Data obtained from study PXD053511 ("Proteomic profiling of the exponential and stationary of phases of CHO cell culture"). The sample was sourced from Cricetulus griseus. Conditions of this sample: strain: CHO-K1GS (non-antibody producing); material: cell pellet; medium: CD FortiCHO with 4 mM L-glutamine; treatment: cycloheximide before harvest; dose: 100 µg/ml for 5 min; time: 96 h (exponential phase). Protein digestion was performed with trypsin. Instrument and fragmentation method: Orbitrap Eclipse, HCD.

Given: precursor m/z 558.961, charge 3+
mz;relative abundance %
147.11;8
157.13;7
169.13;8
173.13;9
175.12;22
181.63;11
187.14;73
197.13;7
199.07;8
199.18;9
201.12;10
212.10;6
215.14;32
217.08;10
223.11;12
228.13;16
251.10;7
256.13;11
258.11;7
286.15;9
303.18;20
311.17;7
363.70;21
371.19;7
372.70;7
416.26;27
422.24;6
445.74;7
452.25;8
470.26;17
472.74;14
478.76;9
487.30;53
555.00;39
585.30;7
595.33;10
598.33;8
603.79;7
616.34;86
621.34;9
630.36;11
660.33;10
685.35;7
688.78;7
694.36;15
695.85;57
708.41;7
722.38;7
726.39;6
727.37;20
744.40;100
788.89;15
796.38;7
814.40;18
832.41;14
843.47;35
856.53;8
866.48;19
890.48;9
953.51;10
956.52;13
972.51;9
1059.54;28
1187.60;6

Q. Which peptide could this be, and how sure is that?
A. TLSSVQSEVQEALQR
Probability correct: 99%

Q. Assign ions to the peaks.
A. 744.40 -> y6; 187.14 -> a2; 487.30 -> y4; 843.47 -> y7; 215.14 -> b2; 1059.54 -> b10; 416.26 -> y3; 175.12 -> y1; 363.70 -> y6-H2O²⁺; 303.18 -> y2; 727.37 -> y6-NH3; 814.40 -> b8-H2O; 470.26 -> b5-H2O; 228.13 -> int(VQ); 832.41 -> b8; 217.08 -> int(SE); 201.12 -> int(LS); 972.51 -> y8; 173.13 -> int(LS-CO); 286.15 -> y2-NH3; 598.33 -> b6-H2O; 199.07 -> int(SE-H2O); 585.30 -> y10-H2O²⁺; 258.11 -> int(QE); 685.35 -> b7-H2O; 197.13 -> b2-H2O; 372.70 -> y6²⁺; 371.19 -> b4-H2O; 1187.60 -> y10; 422.24 -> y7²⁺; 726.39 -> y6-H2O

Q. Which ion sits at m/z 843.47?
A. The ion y7 accounts for m/z 843.47: the last 7 residues (VQEALQR), charge 1+.